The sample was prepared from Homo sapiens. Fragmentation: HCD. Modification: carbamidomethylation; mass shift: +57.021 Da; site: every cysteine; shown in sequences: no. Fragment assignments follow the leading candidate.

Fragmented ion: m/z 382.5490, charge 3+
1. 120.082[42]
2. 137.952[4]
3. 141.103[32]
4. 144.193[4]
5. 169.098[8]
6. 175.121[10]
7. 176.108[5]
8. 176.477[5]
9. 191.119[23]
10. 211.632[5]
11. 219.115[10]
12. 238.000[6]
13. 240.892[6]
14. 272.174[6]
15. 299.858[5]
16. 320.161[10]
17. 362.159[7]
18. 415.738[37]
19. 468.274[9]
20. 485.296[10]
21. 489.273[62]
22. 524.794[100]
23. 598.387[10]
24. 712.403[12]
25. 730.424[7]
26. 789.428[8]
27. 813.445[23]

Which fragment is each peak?
y(9)^2 = 524.79 | y(8)^2 = 489.27 | immonium F = 120.08 | y(7)^2 = 415.74 | a(2) = 141.10 | internal AF-CO = 191.12 | y(7)-NH3 = 813.45 | y(6)-NH3 = 712.40 | y(5) = 598.39 | y(4) = 485.30 | internal AFT = 320.16 | y(1) = 175.12 | internal AF = 219.12 | y(4)-NH3 = 468.27 | b(2) = 169.10 | y(2) = 272.17

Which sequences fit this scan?
PAFTMLGRPR
Reliability: 99%